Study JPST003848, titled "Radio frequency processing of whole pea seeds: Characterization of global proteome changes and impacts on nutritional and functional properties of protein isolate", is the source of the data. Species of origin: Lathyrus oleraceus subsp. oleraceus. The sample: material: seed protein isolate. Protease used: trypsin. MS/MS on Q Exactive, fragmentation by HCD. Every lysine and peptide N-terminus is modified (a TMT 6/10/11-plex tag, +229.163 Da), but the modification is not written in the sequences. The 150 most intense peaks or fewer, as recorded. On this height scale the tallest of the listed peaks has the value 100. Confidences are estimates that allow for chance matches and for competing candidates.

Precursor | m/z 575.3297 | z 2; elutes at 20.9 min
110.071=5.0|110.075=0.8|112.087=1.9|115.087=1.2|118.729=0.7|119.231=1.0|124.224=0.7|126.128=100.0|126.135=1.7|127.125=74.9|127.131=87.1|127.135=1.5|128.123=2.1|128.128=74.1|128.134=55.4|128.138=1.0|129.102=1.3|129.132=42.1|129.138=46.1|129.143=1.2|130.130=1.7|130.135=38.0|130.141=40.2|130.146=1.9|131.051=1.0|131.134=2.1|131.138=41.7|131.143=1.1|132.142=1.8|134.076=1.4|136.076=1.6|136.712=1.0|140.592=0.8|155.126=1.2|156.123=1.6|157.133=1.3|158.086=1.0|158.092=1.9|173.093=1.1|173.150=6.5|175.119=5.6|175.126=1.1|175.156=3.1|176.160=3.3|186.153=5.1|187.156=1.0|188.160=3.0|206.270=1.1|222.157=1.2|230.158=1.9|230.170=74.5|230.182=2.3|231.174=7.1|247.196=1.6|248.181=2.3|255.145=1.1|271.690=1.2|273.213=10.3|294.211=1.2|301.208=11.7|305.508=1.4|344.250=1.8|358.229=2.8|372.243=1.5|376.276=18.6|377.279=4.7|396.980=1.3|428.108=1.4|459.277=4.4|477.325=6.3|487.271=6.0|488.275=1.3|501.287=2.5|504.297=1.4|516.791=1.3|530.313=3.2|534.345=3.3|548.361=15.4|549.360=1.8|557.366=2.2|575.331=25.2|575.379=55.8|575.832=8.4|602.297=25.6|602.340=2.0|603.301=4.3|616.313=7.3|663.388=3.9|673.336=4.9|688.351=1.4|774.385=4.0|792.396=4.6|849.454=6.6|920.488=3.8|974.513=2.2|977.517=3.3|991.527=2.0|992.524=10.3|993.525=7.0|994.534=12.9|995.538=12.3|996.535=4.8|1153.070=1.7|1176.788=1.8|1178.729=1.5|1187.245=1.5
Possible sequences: {"AGEDATK": "99%"}
Formula: C43[13C]8H86N10[15N]2O17; Precursor error: +0.5 ppm; Matched intensity: 79%; Bonds covered: 6 of 6; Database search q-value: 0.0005; Order not fixed by the main ion series: none
Identified fragments:
| m/z | ion |
|---|---|
| 126.128 | tag reporter |
| 126.135 | tag reporter |
| 127.125 | tag reporter |
| 127.131 | tag reporter |
| 127.135 | tag reporter |
| 128.123 | tag reporter |
| 128.128 | tag reporter |
| 128.134 | tag reporter |
| 128.138 | tag reporter |
| 129.132 | tag reporter |
| 129.138 | tag reporter |
| 129.143 | tag reporter |
| 130.130 | tag reporter |
| 130.135 | tag reporter |
| 130.141 | tag reporter |
| 130.146 | tag reporter |
| 131.134 | tag reporter |
| 131.138 | tag reporter |
| 131.143 | tag reporter |
| 132.142 | tag reporter iso1 |
| 230.170 | tag ion |
| 231.174 | tag ion iso1 |
| 273.213 | a1 |
| 301.208 | b1 |
| 358.229 | b2 |
| 376.276 | y1 |
| 377.279 | y1 iso1 |
| 459.277 | a3 |
| 477.325 | y2 |
| 487.271 | b3 |
| 488.275 | b3 iso1 |
| 548.361 | y3 |
| 549.360 | y3 iso1 |
| 575.331 | precursor++ |
| 575.832 | precursor++ iso1 |
| 602.297 | b4 |
| 603.301 | b4 iso1 |
| 663.388 | y4 |
| 673.336 | b5 |
| 774.385 | b6 |
| 849.454 | y6 |